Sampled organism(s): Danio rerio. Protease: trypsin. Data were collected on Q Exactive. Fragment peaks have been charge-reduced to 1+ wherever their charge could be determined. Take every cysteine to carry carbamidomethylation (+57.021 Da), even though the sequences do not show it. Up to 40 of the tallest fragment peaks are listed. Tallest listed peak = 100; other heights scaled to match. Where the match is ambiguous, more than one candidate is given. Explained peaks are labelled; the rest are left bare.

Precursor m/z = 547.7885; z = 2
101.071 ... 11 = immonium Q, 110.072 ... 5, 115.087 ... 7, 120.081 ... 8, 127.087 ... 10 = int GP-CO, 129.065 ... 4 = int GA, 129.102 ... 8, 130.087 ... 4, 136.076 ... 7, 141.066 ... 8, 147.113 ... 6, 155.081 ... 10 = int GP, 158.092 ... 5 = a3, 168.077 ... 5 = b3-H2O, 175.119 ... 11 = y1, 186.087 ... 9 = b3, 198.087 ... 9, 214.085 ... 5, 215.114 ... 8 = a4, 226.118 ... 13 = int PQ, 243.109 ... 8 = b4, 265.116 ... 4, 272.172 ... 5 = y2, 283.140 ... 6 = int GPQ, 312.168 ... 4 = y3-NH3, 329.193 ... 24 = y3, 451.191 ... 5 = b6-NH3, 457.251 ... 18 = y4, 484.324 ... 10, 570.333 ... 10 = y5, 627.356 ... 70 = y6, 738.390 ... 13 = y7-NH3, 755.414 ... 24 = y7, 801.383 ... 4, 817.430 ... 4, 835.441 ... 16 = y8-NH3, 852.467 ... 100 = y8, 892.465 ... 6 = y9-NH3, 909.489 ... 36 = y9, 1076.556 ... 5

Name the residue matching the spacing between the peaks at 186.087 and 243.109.
Between the peaks lies a gap of 57.022, matching glycine (G), for which the residue mass is 57.021.

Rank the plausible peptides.
GGAGPQGLQGPR
Confidence in the match: high
Close rivals: none

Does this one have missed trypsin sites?
Zero missed sites.

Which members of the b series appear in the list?
b3 and b4.

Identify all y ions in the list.
y1, y2, y3, y4, y5, y6, y7, y8 and y9.

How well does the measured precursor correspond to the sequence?
The deviation from the calculated m/z of 547.7887 is -0.4 ppm.